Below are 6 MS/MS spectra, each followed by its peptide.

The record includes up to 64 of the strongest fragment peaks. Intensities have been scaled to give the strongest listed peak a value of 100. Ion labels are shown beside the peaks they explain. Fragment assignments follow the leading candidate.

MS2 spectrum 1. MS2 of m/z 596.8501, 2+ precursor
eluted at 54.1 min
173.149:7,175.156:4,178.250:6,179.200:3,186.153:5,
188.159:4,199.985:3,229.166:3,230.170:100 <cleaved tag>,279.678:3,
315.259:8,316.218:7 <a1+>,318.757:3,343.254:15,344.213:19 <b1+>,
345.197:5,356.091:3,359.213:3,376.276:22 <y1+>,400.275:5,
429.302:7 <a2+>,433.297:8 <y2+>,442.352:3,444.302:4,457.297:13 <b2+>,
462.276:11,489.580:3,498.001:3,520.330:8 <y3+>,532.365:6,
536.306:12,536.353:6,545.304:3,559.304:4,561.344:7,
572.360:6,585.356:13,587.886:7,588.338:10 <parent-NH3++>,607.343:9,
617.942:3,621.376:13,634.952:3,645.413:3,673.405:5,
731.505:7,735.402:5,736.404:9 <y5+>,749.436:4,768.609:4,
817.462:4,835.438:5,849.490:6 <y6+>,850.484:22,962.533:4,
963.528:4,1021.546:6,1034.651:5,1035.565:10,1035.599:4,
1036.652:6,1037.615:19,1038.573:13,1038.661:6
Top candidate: (+229.16)-NLESSGK(+229.16)
Confidence: 0.99
Close rivals: none found
Calculated monoisotopic mass: 1191.6865 Da
Mass error: -0.7 ppm
Bonds covered: 5 of 6

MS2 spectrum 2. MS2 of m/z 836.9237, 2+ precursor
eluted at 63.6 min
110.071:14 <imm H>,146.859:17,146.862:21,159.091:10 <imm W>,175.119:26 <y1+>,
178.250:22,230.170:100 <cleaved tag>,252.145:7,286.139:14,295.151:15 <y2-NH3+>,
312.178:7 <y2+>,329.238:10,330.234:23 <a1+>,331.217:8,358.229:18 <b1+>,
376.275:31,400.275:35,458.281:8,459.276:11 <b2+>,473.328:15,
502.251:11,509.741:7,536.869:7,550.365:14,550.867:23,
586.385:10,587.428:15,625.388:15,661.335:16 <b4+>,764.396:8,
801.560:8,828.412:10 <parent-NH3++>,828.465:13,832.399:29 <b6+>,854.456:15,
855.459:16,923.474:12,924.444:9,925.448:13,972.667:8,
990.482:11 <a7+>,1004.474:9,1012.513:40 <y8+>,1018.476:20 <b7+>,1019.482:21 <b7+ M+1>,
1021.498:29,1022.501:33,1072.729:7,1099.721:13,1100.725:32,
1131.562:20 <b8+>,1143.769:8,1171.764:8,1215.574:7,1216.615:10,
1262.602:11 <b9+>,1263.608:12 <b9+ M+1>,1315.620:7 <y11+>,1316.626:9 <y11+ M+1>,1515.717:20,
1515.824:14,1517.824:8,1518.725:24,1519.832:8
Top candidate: (+229.16)-QTSDGNWLMVHR
Confidence: 0.99
Close rivals: none found
Calculated monoisotopic mass: 1671.8354 Da
Mass error: -1.5 ppm
Bonds covered: 9 of 11

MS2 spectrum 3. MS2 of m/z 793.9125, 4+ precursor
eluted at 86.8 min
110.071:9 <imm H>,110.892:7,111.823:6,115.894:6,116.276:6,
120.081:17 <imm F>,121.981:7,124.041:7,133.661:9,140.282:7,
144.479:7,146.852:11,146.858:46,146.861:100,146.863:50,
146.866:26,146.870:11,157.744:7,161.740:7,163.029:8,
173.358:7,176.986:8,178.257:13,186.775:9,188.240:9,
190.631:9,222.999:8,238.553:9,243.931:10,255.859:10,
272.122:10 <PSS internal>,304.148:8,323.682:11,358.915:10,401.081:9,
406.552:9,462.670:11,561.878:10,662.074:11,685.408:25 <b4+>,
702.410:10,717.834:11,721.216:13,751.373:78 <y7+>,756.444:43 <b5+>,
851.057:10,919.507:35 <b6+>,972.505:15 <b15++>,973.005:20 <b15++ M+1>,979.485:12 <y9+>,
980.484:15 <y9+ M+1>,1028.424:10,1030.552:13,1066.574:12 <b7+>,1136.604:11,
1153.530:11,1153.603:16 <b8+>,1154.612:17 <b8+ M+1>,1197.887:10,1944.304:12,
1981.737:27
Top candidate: (+229.16)-IQVDAYFSPIHSQLDHLLDPSSFTGR
Confidence: 0.90
Close rivals: none found
Calculated monoisotopic mass: 3171.6192 Da
Mass error: +0.5 ppm
Bonds covered: 8 of 25

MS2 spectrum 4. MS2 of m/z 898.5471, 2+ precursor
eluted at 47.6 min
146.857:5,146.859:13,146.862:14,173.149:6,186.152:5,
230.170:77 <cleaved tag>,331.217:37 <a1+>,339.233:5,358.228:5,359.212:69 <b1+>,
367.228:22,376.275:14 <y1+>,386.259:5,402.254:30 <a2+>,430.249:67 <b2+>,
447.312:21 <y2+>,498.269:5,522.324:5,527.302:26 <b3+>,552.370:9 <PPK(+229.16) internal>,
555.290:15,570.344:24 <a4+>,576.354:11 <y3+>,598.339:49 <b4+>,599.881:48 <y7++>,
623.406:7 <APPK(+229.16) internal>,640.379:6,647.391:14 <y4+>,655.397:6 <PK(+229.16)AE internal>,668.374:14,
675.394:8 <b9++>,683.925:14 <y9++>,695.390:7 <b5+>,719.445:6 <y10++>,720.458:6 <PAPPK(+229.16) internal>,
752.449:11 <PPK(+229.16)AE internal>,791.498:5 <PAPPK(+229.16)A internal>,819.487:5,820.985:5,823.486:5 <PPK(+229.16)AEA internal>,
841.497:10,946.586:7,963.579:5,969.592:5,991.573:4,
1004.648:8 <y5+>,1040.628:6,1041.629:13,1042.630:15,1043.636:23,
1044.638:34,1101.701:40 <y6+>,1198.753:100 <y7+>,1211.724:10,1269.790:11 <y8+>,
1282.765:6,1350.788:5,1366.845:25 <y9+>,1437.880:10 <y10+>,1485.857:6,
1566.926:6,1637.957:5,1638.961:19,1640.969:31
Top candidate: (+229.16)-EAPAPPK(+229.16)AEAK(+229.16)
Confidence: 0.99
Close rivals: none found
Calculated monoisotopic mass: 1795.0812 Da
Mass error: -0.9 ppm
Bonds covered: 10 of 10

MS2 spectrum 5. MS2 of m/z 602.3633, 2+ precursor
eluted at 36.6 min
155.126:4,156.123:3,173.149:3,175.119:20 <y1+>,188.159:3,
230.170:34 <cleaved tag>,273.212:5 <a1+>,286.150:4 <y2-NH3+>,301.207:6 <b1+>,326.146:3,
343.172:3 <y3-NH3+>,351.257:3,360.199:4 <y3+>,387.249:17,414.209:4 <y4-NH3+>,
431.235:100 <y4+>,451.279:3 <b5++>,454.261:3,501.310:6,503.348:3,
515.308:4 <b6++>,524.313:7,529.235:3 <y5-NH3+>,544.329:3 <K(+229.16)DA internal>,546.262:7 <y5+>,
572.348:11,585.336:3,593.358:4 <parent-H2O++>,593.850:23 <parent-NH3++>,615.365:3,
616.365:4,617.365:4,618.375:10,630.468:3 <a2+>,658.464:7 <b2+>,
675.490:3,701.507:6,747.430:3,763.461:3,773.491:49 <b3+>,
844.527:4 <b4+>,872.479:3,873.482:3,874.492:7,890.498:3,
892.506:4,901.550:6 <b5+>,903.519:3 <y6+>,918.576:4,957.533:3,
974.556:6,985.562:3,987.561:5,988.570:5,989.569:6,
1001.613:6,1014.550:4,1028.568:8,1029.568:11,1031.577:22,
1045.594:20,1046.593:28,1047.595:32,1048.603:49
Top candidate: (+229.16)-AK(+229.16)DAGQR
Confidence: 0.99
Close rivals: none found
Calculated monoisotopic mass: 1202.7137 Da
Mass error: -1.4 ppm
Bonds covered: 6 of 6

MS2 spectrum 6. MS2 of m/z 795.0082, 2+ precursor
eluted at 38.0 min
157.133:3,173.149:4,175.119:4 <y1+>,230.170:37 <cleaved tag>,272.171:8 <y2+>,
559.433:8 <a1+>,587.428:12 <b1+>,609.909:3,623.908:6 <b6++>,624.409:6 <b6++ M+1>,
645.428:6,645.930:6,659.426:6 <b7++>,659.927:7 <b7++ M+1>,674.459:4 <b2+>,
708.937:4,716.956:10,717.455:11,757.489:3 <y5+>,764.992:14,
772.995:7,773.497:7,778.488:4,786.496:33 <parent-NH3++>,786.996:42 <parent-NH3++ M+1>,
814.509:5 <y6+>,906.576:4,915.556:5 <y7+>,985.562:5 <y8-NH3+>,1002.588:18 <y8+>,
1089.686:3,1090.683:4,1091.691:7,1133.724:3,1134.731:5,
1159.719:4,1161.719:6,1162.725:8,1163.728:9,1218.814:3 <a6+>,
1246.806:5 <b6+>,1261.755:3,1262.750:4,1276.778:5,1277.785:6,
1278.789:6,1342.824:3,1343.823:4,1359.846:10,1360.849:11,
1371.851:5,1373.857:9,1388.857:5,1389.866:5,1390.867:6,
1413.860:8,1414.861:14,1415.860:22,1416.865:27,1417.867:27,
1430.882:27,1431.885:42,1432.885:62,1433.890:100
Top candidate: (+229.16)-K(+229.16)STGGK(+229.16)APR
Confidence: 0.99
Close rivals: none found
Calculated monoisotopic mass: 1588.0029 Da
Mass error: -0.7 ppm
Bonds covered: 7 of 8

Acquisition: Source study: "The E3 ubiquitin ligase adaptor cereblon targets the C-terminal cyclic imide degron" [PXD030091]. Organisms in this study: Homo sapiens and Bos taurus. The study maps C-terminal cyclic imide post-translational modifications in proteins and tests whether the E3 ligase adaptor cereblon recognises them as degrons. Proteomes of tissues (red blood cells, bovine lens) and human cell lines were profiled by TMT-labelled quantitative proteomics to see how cereblon regulates these modifications globally. Recorded for this sample: strain: MM.1S; material: cells. The peptides result from digestion with trypsin. Run on Orbitrap Fusion Lumos, fragmented with HCD.